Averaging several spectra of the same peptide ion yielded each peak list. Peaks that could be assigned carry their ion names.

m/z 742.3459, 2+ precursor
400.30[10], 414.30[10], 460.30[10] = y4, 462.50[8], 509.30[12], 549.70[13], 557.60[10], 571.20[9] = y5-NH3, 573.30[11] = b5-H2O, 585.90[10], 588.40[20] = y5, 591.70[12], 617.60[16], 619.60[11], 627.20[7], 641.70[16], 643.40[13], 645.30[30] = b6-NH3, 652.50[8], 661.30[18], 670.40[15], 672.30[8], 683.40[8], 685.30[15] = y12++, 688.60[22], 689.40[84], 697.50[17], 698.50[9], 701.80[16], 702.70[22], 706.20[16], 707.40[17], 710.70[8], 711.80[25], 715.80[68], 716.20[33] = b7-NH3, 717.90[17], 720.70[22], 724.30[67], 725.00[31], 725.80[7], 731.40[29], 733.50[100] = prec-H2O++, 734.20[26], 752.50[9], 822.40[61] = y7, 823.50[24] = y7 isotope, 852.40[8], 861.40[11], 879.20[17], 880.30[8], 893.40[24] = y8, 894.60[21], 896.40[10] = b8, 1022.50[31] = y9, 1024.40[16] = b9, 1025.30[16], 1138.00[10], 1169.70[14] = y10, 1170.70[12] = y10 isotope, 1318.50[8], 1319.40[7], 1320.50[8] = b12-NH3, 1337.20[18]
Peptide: NSLM[Oxidation]EAAYQNAQK (99%)
Modifications: oxidation on M4 | Elemental formula: C61H98N18O23S | Calculated mass: 1482.6773 Da | Share of listed intensity explained: 34% | Protein: Protein sak1 (sak1, P48383) | Organism: Schizosaccharomyces pombe | Residues whose order the peaks leave open: S2-L3, A7-Y8, N10-K13

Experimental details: The origin of the sample is Schizosaccharomyces pombe. Tandem mass spectra were obtained by CID. Fragment m/z values are accurate only to about 0.5.